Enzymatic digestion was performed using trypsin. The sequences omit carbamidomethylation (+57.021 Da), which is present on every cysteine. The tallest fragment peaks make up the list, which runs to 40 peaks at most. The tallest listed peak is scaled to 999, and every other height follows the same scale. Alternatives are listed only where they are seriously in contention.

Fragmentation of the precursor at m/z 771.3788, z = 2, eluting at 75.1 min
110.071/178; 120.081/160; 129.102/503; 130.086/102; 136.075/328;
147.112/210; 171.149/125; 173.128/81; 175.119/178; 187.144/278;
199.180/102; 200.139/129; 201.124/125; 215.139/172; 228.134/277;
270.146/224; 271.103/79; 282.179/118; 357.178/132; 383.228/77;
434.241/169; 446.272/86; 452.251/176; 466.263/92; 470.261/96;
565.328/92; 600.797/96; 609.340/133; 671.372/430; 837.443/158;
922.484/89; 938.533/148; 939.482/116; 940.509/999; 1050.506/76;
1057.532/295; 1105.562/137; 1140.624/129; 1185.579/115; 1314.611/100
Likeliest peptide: INEQGYEVYSLAR - 90%
Mods: none; Monoisotopic mass: 1540.7522 Da; Matched intensity: 25%; Backbone bonds with an ion: 7 of 12; Residues the ladder does not order: I1-N2, G5-Y6, E7-V8, S10-A12
Peak assignments:
110.071/178 (unknown); 120.081/160 (unknown); 129.102/503 (unknown); 130.086/102 (unknown); 136.075/328 (Imm-Y);
147.112/210 (unknown); 171.149/125 (unknown); 173.128/81 (unknown); 175.119/178 (y1); 187.144/278 (unknown);
199.180/102 (unknown); 200.139/129 (a2); 201.124/125 (unknown); 215.139/172 (unknown); 228.134/277 (b2);
270.146/224 (unknown); 271.103/79 (unknown); 282.179/118 (unknown); 357.178/132 (b3); 383.228/77 (unknown);
434.241/169 (unknown); 446.272/86 (y4); 452.251/176 (unknown); 466.263/92 (unknown); 470.261/96 (unknown);
565.328/92 (unknown); 600.797/96 (unknown); 609.340/133 (y5); 671.372/430 (unknown); 837.443/158 (y7);
922.484/89 (unknown); 938.533/148 (unknown); 939.482/116 (unknown); 940.509/999 (unknown); 1050.506/76 (unknown);
1057.532/295 (y9); 1105.562/137 (unknown); 1140.624/129 (unknown); 1185.579/115 (y10); 1314.611/100 (unknown)